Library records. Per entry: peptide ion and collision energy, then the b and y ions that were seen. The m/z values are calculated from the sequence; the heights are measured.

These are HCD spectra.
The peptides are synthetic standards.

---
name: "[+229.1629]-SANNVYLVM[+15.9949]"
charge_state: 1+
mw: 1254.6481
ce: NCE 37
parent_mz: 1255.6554
msms:
- {peak_mz: 616.325, intensity: 999, annotation: "b4"}
- {peak_mz: 715.394, intensity: 569, annotation: "b5"}
- {peak_mz: 878.457, intensity: 330, annotation: "b6"}
- {peak_mz: 502.282, intensity: 310, annotation: "b3"}
- {peak_mz: 317.202, intensity: 170, annotation: "b1"}
- {peak_mz: 388.239, intensity: 170, annotation: "b2"}
- {peak_mz: 991.541, intensity: 70, annotation: "b7"}
- {peak_mz: 166.053, intensity: 40, annotation: "y1"}
- {peak_mz: 265.122, intensity: 40, annotation: "y2"}

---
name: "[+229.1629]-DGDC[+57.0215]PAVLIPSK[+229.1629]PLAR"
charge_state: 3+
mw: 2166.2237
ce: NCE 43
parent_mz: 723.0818
msms:
- {peak_mz: 677.276, intensity: 999, annotation: "b4"}
- {peak_mz: 997.636, intensity: 819, annotation: "y7"}
- {peak_mz: 845.366, intensity: 619, annotation: "b6"}
- {peak_mz: 345.197, intensity: 549, annotation: "b1"}
- {peak_mz: 517.246, intensity: 380, annotation: "b3"}
- {peak_mz: 944.435, intensity: 300, annotation: "b7"}
- {peak_mz: 499.321, intensity: 270, annotation: "y7++"}
- {peak_mz: 175.119, intensity: 220, annotation: "y1"}
- {peak_mz: 456.293, intensity: 200, annotation: "y4"}
- {peak_mz: 1223.804, intensity: 180, annotation: "y9"}
- {peak_mz: 1110.720, intensity: 150, annotation: "y8"}
- {peak_mz: 1057.519, intensity: 110, annotation: "b8"}
- {peak_mz: 555.863, intensity: 70, annotation: "y8++"}
- {peak_mz: 900.583, intensity: 50, annotation: "y6"}
- {peak_mz: 774.329, intensity: 40, annotation: "b5"}
- {peak_mz: 1322.872, intensity: 40, annotation: "y10"}
- {peak_mz: 402.219, intensity: 30, annotation: "b2"}
- {peak_mz: 1490.962, intensity: 30, annotation: "y12"}
- {peak_mz: 246.156, intensity: 20, annotation: "y2"}
- {peak_mz: 359.240, intensity: 20, annotation: "y3"}
- {peak_mz: 813.551, intensity: 20, annotation: "y5"}
- {peak_mz: 1170.603, intensity: 20, annotation: "b9"}

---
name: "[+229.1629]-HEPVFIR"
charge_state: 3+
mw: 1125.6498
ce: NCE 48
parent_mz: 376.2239
msms:
- {peak_mz: 367.229, intensity: 999, annotation: "b1"}
- {peak_mz: 175.119, intensity: 949, annotation: "y1"}
- {peak_mz: 435.271, intensity: 320, annotation: "y3"}
- {peak_mz: 184.118, intensity: 260, annotation: "b1++"}
- {peak_mz: 496.272, intensity: 250, annotation: "b2"}
- {peak_mz: 288.203, intensity: 170, annotation: "y2"}
- {peak_mz: 534.340, intensity: 140, annotation: "y4"}
- {peak_mz: 297.166, intensity: 90, annotation: "b3++"}
- {peak_mz: 248.639, intensity: 40, annotation: "b2++"}
- {peak_mz: 631.393, intensity: 30, annotation: "y5"}

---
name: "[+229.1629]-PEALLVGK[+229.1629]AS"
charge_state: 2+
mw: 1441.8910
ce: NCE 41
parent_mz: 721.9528
msms:
- {peak_mz: 640.387, intensity: 999, annotation: "b4"}
- {peak_mz: 753.471, intensity: 859, annotation: "b5"}
- {peak_mz: 527.303, intensity: 789, annotation: "b3"}
- {peak_mz: 456.266, intensity: 639, annotation: "b2"}
- {peak_mz: 591.366, intensity: 539, annotation: "y4"}
- {peak_mz: 852.539, intensity: 430, annotation: "b6"}
- {peak_mz: 690.435, intensity: 380, annotation: "y5"}
- {peak_mz: 803.519, intensity: 340, annotation: "y6"}
- {peak_mz: 633.913, intensity: 220, annotation: "b8++"}
- {peak_mz: 909.561, intensity: 140, annotation: "b7"}
- {peak_mz: 916.603, intensity: 140, annotation: "y7"}
- {peak_mz: 534.345, intensity: 130, annotation: "y3"}
- {peak_mz: 987.640, intensity: 130, annotation: "y8"}
- {peak_mz: 669.431, intensity: 90, annotation: "b9++"}
- {peak_mz: 1116.683, intensity: 40, annotation: "y9"}
- {peak_mz: 327.223, intensity: 20, annotation: "b1"}

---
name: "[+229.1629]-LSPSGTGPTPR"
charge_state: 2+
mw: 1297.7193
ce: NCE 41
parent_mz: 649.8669
msms:
- {peak_mz: 343.254, intensity: 999, annotation: "b1"}
- {peak_mz: 956.480, intensity: 999, annotation: "y10"}
- {peak_mz: 869.448, intensity: 838, annotation: "y9"}
- {peak_mz: 430.286, intensity: 817, annotation: "b2"}
- {peak_mz: 829.462, intensity: 677, annotation: "b7"}
- {peak_mz: 272.172, intensity: 376, annotation: "y2"}
- {peak_mz: 772.440, intensity: 301, annotation: "b6"}
- {peak_mz: 175.119, intensity: 290, annotation: "y1"}
- {peak_mz: 1027.562, intensity: 247, annotation: "b9"}
- {peak_mz: 527.294, intensity: 215, annotation: "y5"}
- {peak_mz: 628.341, intensity: 183, annotation: "y6"}
- {peak_mz: 671.393, intensity: 172, annotation: "b5"}
- {peak_mz: 614.371, intensity: 150, annotation: "b4"}
- {peak_mz: 685.363, intensity: 150, annotation: "y7"}
- {peak_mz: 470.272, intensity: 54, annotation: "y4"}
- {peak_mz: 373.219, intensity: 21, annotation: "y3"}